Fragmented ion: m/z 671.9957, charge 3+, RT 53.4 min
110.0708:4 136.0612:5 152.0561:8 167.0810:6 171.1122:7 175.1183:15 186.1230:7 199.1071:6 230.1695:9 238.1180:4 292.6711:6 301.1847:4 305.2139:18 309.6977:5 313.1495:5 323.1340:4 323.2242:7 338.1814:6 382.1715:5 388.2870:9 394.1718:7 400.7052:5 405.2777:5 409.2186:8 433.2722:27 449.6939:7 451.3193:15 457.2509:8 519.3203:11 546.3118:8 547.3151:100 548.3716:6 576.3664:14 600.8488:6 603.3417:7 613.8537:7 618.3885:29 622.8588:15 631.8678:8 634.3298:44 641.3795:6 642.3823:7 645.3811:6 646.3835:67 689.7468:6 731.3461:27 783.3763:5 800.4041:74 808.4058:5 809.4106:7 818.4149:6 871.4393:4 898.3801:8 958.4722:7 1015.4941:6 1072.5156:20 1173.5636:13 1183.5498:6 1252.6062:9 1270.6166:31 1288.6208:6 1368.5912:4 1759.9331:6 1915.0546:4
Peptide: [TMTpro]-QNVPTGGSAPS[Phospho]PQAYR (99%)
Modified residues: a TMTpro tag on the N-terminus and phosphorylation on S11
Molecular formula: C77[13C]7H134N23[15N]2O30P
Measured neutral mass: 2012.965 Da
Order not fixed by the main ion series: P4-A9, P10-S11, P12-Q13
Labelled peaks:
171.11 → internal PT-CO
175.12 → y1
199.11 → internal PT
305.21 → cleaved tag
313.15 → internal PTGG
338.18 → y2
400.71 → y7-H3PO4^2
405.28 → a1
409.22 → y3
433.27 → b1
449.69 → y7^2
519.32 → a2
547.32 → b2
618.39 → a3
634.33 → y5
646.38 → b3
800.40 → y7-H3PO4
871.44 → y8-H3PO4
898.38 → y7
958.47 → y9-H3PO4
1015.49 → y10-H3PO4
1072.52 → y11-H3PO4
1173.56 → y12-H3PO4
1270.62 → y13-H3PO4
1368.59 → y13

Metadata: This one is from Mus musculus. Experimental condition: material: chondrocytes; extract: phosphopeptide enriched (Fe-NTA); fraction: 03. The proteins were cleaved with trypsin. The instrument used was Orbitrap Fusion Lumos.